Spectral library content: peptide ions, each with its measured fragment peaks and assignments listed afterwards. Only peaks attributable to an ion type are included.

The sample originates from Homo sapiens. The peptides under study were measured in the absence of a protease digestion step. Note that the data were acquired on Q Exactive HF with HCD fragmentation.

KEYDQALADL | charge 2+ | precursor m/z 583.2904
84.045 = 93 imm E-H2O; 84.081 = 369 imm K-NH3; 86.097 = 999 imm L/I; 101.072 = 50 imm Q; 102.055 = 65 imm E; 132.102 = 590 y(1); 136.076 = 121 imm Y; 157.134 = 127 int AL-CO; 159.077 = 79 int AD-CO; 185.129 = 122 int AL;
187.072 = 232 int AD; 229.119 = 143 y(2)-H2O; 247.129 = 465 y(2); 300.156 = 110 y(3)-H2O; 332.651 = 89 b(5)^2+; 478.195 = 52 int YDQA; 536.235 = 83 b(4); 664.295 = 121 b(5); 718.304 = 62 b(6)-NH3; 735.331 = 425 b(6);
848.417 = 200 b(7); 919.454 = 96 b(8); 1034.479 = 146 b(9)
Chance of being right: 99%

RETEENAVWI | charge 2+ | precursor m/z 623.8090
86.097 = 175 imm L/I; 102.055 = 35 imm E; 132.102 = 90 y(1); 159.092 = 815 imm W; 231.098 = 24 int ET; 286.154 = 40 b(2); 318.182 = 362 y(2); 380.167 = 23 b(6)^2+; 415.686 = 96 b(7)^2+; 558.259 = 221 b(9)^2+;
645.287 = 34 b(5); 759.327 = 96 b(6); 802.371 = 109 a(7); 830.364 = 424 b(7); 901.439 = 494 a(8); 912.406 = 24 b(8)-NH3; 929.434 = 999 b(8); 1115.508 = 58 b(9)
Chance of being right: 99%

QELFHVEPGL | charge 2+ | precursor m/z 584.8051
84.045 = 53 imm E-H2O; 86.097 = 327 imm L/I; 101.072 = 49 a(1); 102.056 = 41 imm E; 110.072 = 110 imm H; 120.081 = 59 imm F; 127.087 = 36 int PG-CO; 132.102 = 187 y(1); 155.082 = 246 int PG; 189.124 = 154 y(2);
230.114 = 84 a(2); 237.136 = 46 int HV; 240.098 = 55 b(2)-H2O; 241.082 = 48 b(2)-NH3; 258.109 = 66 b(2); 285.135 = 48 int FH; 286.177 = 999 y(3); 319.159 = 110 b(5)-H2O^2+; 348.166 = 61 int HVE-H2O; 353.182 = 34 b(3)-H2O;
366.178 = 86 int HVE; 368.693 = 50 b(6)-H2O^2+; 371.193 = 36 b(3); 384.204 = 29 int FHV; 398.217 = 56 int LFH; 433.215 = 92 b(7)-H2O^2+; 481.741 = 49 b(8)-H2O^2+; 500.251 = 54 b(4)-H2O; 510.253 = 57 b(9)-H2O^2+; 513.246 = 73 int FHVE;
575.799 = 51 precursor-H2O^2+; 637.310 = 176 b(5)-H2O; 638.294 = 253 b(5)-NH3; 651.349 = 26 y(6); 655.320 = 59 b(5); 736.378 = 86 b(6)-H2O; 737.363 = 197 b(6)-NH3; 754.390 = 51 b(6); 865.422 = 217 b(7)-H2O; 866.407 = 369 b(7)-NH3;
883.431 = 79 b(7); 1020.478 = 79 b(9)-NH3
Chance of being right: 99%

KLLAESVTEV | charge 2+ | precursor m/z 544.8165
84.045 = 287 imm E-H2O; 84.081 = 999 imm K-NH3; 86.097 = 810 imm L/I; 101.108 = 54 a(1); 102.055 = 528 imm E; 118.087 = 696 y(1); 229.119 = 694 y(2)-H2O; 247.129 = 62 y(2); 330.167 = 55 y(3)-H2O; 348.177 = 70 y(3);
355.271 = 64 b(3); 421.754 = 47 b(8)^2+; 555.351 = 83 b(5); 624.372 = 50 b(6)-H2O; 642.382 = 147 b(6); 741.449 = 139 b(7); 824.487 = 135 b(8)-H2O; 842.504 = 87 b(8); 971.543 = 61 b(9)
Chance of being right: 99%

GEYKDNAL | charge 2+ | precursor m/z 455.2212
84.045 = 70 imm E-H2O; 84.082 = 418 imm K-NH3; 86.097 = 999 imm L/I; 87.056 = 36 imm N; 102.056 = 157 imm E; 132.102 = 963 y(1); 136.076 = 485 imm Y; 159.077 = 875 a(2); 187.072 = 503 b(2); 203.140 = 130 y(2);
230.078 = 106 int DN; 292.166 = 161 int YK; 301.116 = 131 int DNA; 407.194 = 65 int YKD; 429.211 = 122 int KDNA; 521.239 = 76 int YKDN; 543.280 = 68 y(5)-NH3; 560.305 = 124 y(5); 575.247 = 129 b(5)-H2O; 593.260 = 84 b(5);
690.281 = 35 b(6)-NH3; 706.341 = 135 y(6)-NH3; 707.299 = 166 b(6); 723.367 = 202 y(6); 761.314 = 40 b(7)-NH3; 778.335 = 66 b(7)
Chance of being right: 99%

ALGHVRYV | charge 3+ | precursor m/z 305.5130
72.082 = 187 imm V; 86.097 = 999 imm L/I; 110.072 = 352 imm H; 118.087 = 65 y(1); 136.076 = 93 imm Y; 143.118 = 45 int LG-CO; 157.134 = 378 a(2); 167.093 = 209 int GH-CO; 171.113 = 59 int LG; 195.088 = 423 int GH;
308.172 = 105 int LGH; 337.193 = 659 y(5)^2+; 365.704 = 631 y(6)^2+; 422.246 = 160 y(7)^2+; 437.251 = 282 y(3); 536.320 = 522 y(4); 673.377 = 68 y(5); 730.399 = 111 y(6)
Chance of being right: 99%